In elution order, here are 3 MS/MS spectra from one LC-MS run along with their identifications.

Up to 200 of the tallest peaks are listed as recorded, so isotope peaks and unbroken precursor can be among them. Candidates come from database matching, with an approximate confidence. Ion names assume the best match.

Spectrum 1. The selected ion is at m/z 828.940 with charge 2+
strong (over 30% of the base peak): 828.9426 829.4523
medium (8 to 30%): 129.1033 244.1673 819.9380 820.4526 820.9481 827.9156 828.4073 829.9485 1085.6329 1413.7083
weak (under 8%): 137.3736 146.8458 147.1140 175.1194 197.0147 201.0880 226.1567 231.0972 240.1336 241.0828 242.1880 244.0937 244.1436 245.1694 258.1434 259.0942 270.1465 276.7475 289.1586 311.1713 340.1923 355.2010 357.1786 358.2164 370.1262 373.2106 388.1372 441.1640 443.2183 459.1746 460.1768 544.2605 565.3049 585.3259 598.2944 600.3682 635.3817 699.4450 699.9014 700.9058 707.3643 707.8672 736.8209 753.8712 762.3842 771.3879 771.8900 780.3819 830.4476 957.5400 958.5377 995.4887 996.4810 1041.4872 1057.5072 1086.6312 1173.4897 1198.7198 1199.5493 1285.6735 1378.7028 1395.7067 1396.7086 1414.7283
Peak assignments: 129.1033 is y1-H2O, 147.1140 is y1, 201.0880 is int EA, 226.1567 is y2-H2O, 231.0972 is a2, 241.0828 is b2-H2O, 242.1880 is int IK, 244.1673 is y2, 245.1694 is y2 isotope, 259.0942 is b2, 355.2010 is y3-H2O, 370.1262 is b3-H2O, 373.2106 is y3, 388.1372 is b3, 441.1640 is b4-H2O, 443.2183 is int EEAI, 459.1746 is b4, 460.1768 is b4 isotope, 600.3682 is y5, 635.3817 is y11²⁺, 699.4450 is y6, 699.9014 is y12²⁺, 707.3643 is b12²⁺, 707.8672 is b12²⁺ isotope, 819.9380 is precursor-H2O²⁺, 828.9426 is precursor²⁺, 957.5400 is y8, 958.5377 is y8 isotope, 1057.5072 is b9, 1085.6329 is y9, 1086.6312 is y9 isotope, 1198.7198 is y10, 1395.7067 is b12-H2O, 1396.7086 is b12-H2O isotope, 1413.7083 is b12
Call: EEEAIKEEVVKEPK
Probability: 99%
Close rivals: none close

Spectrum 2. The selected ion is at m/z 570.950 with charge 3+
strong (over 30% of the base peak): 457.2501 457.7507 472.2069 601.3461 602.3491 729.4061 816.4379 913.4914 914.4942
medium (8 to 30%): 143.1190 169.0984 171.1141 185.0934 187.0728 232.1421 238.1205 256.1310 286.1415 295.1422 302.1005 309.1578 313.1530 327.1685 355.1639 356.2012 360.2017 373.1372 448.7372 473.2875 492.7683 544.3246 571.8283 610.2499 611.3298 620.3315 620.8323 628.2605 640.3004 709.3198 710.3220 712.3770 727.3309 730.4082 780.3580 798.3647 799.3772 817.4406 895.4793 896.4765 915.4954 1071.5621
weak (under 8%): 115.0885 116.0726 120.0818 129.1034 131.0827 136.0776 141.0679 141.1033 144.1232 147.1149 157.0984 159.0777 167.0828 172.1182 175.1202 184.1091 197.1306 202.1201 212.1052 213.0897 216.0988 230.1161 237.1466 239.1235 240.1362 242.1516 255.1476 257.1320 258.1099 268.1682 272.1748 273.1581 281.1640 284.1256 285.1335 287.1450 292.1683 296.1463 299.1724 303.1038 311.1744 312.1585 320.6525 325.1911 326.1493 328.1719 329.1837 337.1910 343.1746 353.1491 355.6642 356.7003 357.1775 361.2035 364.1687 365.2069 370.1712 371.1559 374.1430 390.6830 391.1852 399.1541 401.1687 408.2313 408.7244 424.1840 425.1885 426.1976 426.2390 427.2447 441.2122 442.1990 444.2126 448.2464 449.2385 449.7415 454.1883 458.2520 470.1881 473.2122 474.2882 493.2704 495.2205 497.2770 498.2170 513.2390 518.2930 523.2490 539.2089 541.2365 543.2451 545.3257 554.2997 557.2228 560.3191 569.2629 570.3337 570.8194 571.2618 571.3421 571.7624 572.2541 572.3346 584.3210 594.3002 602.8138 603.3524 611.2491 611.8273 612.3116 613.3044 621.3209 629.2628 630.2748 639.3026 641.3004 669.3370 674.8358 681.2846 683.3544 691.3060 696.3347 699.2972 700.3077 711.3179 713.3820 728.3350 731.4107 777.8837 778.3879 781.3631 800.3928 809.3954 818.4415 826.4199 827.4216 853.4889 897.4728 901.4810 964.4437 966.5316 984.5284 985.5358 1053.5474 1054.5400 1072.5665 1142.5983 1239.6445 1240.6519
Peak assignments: 131.0827 is int AS-CO, 141.0679 is int AS-H2O, 141.1033 is int PA-CO, 143.1190 is a2, 144.1232 is a2 isotope, 157.0984 is int PS-CO, 159.0777 is int AS, 167.0828 is int PS-H2O, 169.0984 is int PA, 171.1141 is b2, 172.1182 is b2 isotope, 175.1202 is y1, 185.0934 is int PS, 187.0728 is int AD, 212.1052 is int ASA-H2O, 213.0897 is int DP, 216.0988 is int SQ, 230.1161 is int ASA, 232.1421 is y2, 237.1466 is y4²⁺, 238.1205 is int PAS-H2O, 239.1235 is int PAS-H2O isotope, 242.1516 is int LQ, 256.1310 is int PAS, 257.1320 is int PAS isotope, 258.1099 is int ADA, 284.1256 is int ADP, 286.1415 is b3, 287.1450 is b3 isotope, 295.1422 is int PSQ-H2O, 296.1463 is int PSQ-H2O isotope, 299.1724 is int LQG, 302.1005 is int DAD, 303.1038 is int DAD isotope, 313.1530 is int PSQ, 327.1685 is int PASA, 328.1719 is int PASA isotope, 329.1837 is a4, 343.1746 is y3-NH3, 355.1639 is int ADPA, 357.1775 is b4, 360.2017 is y3, 361.2035 is y3 isotope, 365.2069 is y7²⁺, 371.1559 is int DPAS, 373.1372 is int ADAD, 374.1430 is int ADAD isotope, 399.1541 is int DADP, 408.7244 is y8²⁺, 441.2122 is int PSQGA, 444.2126 is a5, 448.2464 is y9-H2O²⁺, 448.7372 is y9-NH3²⁺, 449.2385 is y9-NH3²⁺ isotope, 449.7415 is y9-NH3²⁺ 2nd isotope, 457.2501 is y9²⁺, 457.7507 is y9²⁺ isotope, 458.2520 is y9²⁺ 2nd isotope, 472.2069 is b5, 473.2122 is b5 isotope, 473.2875 is y4, 474.2882 is y4 isotope, 492.7683 is y10²⁺, 493.2704 is y10²⁺ isotope, 544.3246 is y5, 545.3257 is y5 isotope, 554.2997 is int PSQGAL, 569.2629 is b6, 584.3210 is y6-NH3, 601.3461 is y6, 602.3491 is y6 isotope, 603.3524 is y6 2nd isotope, 611.3298 is y13-H2O²⁺, 611.8273 is y13-H2O²⁺ isotope, 620.3315 is y13²⁺, 620.8323 is y13²⁺ isotope, 640.3004 is b7, 641.3004 is b7 isotope, 669.3370 is y14-NH3²⁺, 709.3198 is b8-H2O, 710.3220 is b8-H2O isotope, 712.3770 is y7-NH3, 713.3820 is y7-NH3 isotope, 727.3309 is b8, 728.3350 is b8 isotope, 729.4061 is y7, 730.4082 is y7 isotope, 731.4107 is y7 2nd isotope, 780.3580 is b9-H2O, 781.3631 is b9-H2O isotope, 798.3647 is b9, 816.4379 is y8, 817.4406 is y8 isotope, 818.4415 is y8 2nd isotope, 895.4793 is y9-H2O, 896.4765 is y9-H2O isotope, 897.4728 is y9-H2O 2nd isotope, 913.4914 is y9, 914.4942 is y9 isotope, 915.4954 is y9 2nd isotope, 964.4437 is b11-H2O, 984.5284 is y10, 985.5358 is y10 isotope, 1053.5474 is y11-H2O, 1071.5621 is y11, 1072.5665 is y11 isotope, 1142.5983 is y12, 1239.6445 is y13, 1240.6519 is y13 isotope
Call: VADADPASAPSQGALQGR
Probability: 99%
Close rivals: none close

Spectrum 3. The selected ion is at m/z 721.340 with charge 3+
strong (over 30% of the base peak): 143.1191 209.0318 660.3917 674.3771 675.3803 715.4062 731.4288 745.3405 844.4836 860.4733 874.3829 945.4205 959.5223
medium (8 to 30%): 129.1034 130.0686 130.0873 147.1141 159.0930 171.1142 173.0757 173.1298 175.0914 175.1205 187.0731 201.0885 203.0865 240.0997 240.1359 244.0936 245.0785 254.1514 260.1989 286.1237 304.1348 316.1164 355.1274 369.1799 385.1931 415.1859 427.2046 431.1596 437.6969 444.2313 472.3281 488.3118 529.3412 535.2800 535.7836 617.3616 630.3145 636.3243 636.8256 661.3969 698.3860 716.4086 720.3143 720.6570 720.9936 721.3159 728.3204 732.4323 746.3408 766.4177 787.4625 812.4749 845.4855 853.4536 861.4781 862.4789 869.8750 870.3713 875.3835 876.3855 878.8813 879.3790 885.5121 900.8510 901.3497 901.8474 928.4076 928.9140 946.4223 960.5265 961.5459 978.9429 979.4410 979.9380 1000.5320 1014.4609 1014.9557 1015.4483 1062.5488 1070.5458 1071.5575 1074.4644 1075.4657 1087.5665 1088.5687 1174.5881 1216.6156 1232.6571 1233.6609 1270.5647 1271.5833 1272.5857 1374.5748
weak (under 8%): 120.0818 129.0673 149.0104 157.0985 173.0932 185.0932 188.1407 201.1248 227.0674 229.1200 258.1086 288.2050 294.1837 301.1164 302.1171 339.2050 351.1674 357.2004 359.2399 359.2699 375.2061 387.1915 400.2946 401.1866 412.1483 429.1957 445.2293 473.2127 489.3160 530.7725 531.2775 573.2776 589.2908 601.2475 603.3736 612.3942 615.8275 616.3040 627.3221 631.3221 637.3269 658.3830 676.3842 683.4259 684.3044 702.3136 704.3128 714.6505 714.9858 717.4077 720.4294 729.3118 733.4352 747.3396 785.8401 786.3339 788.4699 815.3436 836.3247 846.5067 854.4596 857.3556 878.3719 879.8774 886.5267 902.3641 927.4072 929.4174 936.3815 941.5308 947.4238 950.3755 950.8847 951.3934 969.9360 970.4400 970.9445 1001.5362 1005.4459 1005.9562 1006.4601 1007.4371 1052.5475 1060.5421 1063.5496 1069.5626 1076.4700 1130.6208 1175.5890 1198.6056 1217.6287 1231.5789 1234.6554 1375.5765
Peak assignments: 129.1034 is y1-H2O, 130.0873 is y1-NH3, 147.1141 is y1, 159.0930 is imm. W, 260.1989 is y2, 301.1164 is int QDG, 316.1164 is int DEA, 359.2699 is y3, 401.1866 is int VWD, 415.1859 is int GEEV, 427.2046 is b4-H2O, 431.1596 is int WDE, 488.3118 is y4, 489.3160 is y4 isotope, 535.2800 is y10-H2O²⁺, 535.7836 is y10-H2O²⁺ isotope, 617.3616 is y5, 674.3771 is y6, 675.3803 is y6 isotope, 676.3842 is y6 2nd isotope, 728.3204 is b6-H2O, 787.4625 is y7, 788.4699 is y7 isotope, 844.4836 is y8, 845.4855 is y8 isotope, 857.3556 is b7-H2O, 1069.5626 is y10-H2O, 1070.5458 is y10-NH3, 1071.5575 is y10-NH3 isotope, 1087.5665 is y10, 1088.5687 is y10 isotope, 1198.6056 is y11-H2O, 1216.6156 is y11, 1217.6287 is y11 isotope
Call: [Acetyl]-MATVWDEAEQDGIGEEVLK
Probability: 99%
Close rivals: none close

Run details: Source organism: Homo sapiens. The digestion used trypsin. Precursor fragmentation: HCD.